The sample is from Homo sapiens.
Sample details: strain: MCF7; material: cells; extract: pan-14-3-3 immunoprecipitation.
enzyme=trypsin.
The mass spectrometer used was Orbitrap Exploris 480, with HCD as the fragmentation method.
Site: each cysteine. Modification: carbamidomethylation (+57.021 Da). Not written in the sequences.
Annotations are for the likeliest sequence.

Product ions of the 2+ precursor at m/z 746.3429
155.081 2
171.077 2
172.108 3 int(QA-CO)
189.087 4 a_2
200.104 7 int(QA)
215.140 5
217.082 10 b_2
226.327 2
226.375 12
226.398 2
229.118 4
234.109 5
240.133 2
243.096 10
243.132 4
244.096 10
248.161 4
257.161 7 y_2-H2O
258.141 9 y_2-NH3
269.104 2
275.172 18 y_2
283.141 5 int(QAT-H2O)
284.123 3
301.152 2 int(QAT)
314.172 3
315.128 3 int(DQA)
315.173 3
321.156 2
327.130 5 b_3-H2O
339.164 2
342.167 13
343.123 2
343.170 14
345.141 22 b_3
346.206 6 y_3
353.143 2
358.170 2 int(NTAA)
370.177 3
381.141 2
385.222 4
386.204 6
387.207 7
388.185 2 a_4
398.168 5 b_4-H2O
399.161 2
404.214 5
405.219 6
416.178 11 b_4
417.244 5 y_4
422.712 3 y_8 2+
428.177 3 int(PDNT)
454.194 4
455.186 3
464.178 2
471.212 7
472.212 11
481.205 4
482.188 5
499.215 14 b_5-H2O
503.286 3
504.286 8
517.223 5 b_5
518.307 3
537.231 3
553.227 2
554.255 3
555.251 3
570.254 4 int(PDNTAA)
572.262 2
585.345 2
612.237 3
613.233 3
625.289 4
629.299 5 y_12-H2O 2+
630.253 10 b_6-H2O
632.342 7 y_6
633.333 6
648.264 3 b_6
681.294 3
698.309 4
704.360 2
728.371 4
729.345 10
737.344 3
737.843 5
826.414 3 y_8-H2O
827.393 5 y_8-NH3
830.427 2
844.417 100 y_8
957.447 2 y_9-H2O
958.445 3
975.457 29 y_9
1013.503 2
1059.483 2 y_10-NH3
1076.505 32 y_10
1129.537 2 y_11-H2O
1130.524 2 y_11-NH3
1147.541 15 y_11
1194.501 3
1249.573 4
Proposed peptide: TDQATMPDNTAAQK (firm)
Modifications: none; Precursor mass error: +2.8 ppm; Organism: Homo sapiens; Neutral mass: 1490.671 Da; Cleavage: one end was not made by the enzyme; Order not shown by the fragments: T1-D2, P7-D8, N9-T10, Q13-K14